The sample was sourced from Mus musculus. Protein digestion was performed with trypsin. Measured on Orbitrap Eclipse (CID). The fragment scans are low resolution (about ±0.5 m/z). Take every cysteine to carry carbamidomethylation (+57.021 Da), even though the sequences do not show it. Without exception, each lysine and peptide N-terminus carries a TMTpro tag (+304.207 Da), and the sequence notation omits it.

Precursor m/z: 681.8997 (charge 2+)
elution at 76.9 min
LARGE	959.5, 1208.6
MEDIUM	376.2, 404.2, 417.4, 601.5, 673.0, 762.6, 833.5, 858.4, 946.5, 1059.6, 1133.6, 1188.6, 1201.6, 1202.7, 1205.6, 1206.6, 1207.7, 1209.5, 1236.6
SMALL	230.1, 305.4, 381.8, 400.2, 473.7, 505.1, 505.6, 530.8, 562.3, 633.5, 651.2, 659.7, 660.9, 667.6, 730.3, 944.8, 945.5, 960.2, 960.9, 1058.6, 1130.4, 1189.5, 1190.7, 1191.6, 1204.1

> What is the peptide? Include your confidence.
1. VDNVTIIER (99%)

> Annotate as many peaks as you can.
376.2	a1
400.2	y3-17
404.2	b1
417.4	y3
633.5	b3
673.0	prec-18^2+
833.5	b5
946.5	b6
959.5	y8
1059.6	b7
1188.6	b8
1189.5	b8 M+1